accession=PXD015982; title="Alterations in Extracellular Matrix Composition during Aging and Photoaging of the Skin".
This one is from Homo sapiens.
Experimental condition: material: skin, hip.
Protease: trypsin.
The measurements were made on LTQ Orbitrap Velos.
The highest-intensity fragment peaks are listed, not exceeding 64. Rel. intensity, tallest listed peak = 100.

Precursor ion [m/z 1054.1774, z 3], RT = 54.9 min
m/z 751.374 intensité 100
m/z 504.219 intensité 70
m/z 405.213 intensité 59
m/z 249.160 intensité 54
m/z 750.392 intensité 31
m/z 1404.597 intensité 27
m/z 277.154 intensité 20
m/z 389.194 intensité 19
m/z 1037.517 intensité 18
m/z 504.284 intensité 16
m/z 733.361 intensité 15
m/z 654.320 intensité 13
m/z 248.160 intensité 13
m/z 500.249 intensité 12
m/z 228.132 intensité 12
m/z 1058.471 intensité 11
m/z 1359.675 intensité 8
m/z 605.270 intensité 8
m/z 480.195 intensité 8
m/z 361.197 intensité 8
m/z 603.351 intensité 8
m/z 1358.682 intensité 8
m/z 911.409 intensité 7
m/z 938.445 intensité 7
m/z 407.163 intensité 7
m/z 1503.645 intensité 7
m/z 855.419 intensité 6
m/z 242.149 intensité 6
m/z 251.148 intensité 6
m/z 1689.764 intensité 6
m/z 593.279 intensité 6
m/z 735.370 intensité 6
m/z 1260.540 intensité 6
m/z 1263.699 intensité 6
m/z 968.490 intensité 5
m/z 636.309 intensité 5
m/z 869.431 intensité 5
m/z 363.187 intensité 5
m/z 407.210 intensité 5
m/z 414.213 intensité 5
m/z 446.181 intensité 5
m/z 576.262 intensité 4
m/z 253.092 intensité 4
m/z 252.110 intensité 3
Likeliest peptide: YIQVVYLHNNNISVVGSSDFC[Carbamidomethyl]PPGHN[Deamidated]TK [0.99]
Mods: carbamidomethylation on C21 and deamidation on N26 | Formula: C140H210N38O44S | Error: +0.6 ppm | Explained intensity: 82% | Bond coverage: 16 of 27 | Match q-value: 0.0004 | Protein match: Decorin (DCN, P07585) | Protein's organism: Homo sapiens | Observed mass: 3159.510 Da
Labelled peaks:
* 228.132 = int QV
* 242.149 = int IQ
* 248.160 = y2
* 249.160 = a2
* 251.148 = int LH
* 252.110 = int HN
* 253.092 = int HN[Deamidated]
* 277.154 = b2
* 363.187 = y3
* 389.194 = int PPGH
* 405.213 = b3
* 414.213 = int YLH
* 480.195 = int HNNN
* 500.249 = y4
* 504.219 = int PPGHN[Deamidated]
* 504.284 = b4
* 603.351 = b5
* 605.270 = int PPGHN[Deamidated]T
* 636.309 = y6-H2O
* 654.320 = y6
* 733.361 = y7-H2O
* 751.374 = y7
* 911.409 = y8
* 1058.471 = y9
* 1260.540 = y11
* 1358.682 = b11
* 1359.675 = b11 M+1
* 1404.597 = y13
* 1503.645 = y14
* 1689.764 = y16